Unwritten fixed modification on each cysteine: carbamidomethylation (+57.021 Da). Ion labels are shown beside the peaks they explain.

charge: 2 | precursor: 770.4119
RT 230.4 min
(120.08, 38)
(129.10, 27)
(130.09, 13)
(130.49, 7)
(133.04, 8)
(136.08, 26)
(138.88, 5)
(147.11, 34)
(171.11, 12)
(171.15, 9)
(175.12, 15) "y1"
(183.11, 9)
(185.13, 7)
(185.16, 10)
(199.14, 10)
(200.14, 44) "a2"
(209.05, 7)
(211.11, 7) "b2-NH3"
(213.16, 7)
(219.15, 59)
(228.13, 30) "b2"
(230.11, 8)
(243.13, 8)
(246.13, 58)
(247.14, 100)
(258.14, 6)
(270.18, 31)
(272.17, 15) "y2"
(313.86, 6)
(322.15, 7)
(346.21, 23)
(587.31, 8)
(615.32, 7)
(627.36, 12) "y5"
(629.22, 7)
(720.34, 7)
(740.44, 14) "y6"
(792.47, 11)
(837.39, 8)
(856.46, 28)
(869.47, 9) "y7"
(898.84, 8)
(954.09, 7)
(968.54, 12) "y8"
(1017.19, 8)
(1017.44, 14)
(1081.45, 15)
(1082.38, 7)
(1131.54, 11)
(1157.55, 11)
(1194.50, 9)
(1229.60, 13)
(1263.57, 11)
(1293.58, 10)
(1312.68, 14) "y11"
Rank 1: NLTDQVEINLQPR
P(correct): 99%
Mods: none; Theoretical neutral mass: 1538.8053 Da; Backbone bonds with an ion: 7 of 12; Protein match: Hyaluronan/mRNA-binding protein domain-containing protein (TRIADDRAFT_59408, B3S4Z8); Protein positions: 339-351; Measured neutral mass: 1538.809 Da; Order not shown by the fragments: N1-L2, T3-Q5, N9-Q11

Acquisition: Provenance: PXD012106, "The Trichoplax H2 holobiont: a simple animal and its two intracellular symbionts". Species: Trichoplax sp. H2. The sample: material: whole animals. The peptides result from digestion with trypsin. Fragmentation: HCD; instrument: Q Exactive.